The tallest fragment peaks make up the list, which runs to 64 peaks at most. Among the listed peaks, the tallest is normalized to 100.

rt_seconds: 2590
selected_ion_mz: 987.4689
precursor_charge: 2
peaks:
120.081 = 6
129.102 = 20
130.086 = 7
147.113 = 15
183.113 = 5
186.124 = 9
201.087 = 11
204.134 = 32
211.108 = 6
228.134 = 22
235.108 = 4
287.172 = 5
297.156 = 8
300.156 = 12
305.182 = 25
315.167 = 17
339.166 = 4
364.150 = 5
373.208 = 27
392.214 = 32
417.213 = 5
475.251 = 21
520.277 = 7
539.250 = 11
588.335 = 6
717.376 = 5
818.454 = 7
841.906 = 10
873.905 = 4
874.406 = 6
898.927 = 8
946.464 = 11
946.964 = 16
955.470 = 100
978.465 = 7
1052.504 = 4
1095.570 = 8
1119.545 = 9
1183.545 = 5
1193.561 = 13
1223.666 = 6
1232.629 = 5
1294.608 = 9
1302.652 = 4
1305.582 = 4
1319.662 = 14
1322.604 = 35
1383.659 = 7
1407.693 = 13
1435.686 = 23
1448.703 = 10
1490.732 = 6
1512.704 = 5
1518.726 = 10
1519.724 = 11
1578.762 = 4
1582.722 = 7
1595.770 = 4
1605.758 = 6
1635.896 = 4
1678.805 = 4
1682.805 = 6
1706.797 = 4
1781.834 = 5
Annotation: 147.113 -> y1 +K, 204.134 -> y2 +G, 305.182 -> y3 +T, 1383.659 -> y12, 1512.704 -> y13 +E, 873.905 -> y15 2+ +SF, 228.134 -> b2 +LN, 315.167 -> b3 +S, 129.102 -> y1-H2O, 130.086 -> y1-NH3, 186.124 -> y2-H2O, 1319.662 -> y12-CH4SO, 1448.703 -> y13-CH4SO, 1595.770 -> y14-CH4SO, 1682.805 -> y15-CH4SO, 841.906 -> y15-CH4SO 2+, 211.108 -> b2-NH3, 297.156 -> b3-H2O, 1605.758 -> b14-CH4SO, 1706.797 -> b15-CH4SO, 287.172 -> a3, 955.470 -> precursor-CH4SO 2+, 978.465 -> precursor-H2O 2+, 364.150 -> int(SFE), 120.081 -> F immonium, 874.406 -> y15 2+ 13C
Possible peptides:
- LNSFETLM(ox)RDEIM(ox)GTGK | 90%
Mods: oxidation on M8 and oxidation on M13
Elemental formula: C82H136N22O30S2
Calculated mass: 1972.9234 Da
Explained intensity: 48%
Bonds covered: 7 of 16
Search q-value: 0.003

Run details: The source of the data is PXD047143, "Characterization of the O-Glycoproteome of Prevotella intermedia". The sample was prepared from Prevotella intermedia ATCC 25611 = DSM 20706. The sample: strain: ATCC 25611. The digesting enzyme was trypsin. Spectra were acquired on Orbitrap Fusion Lumos.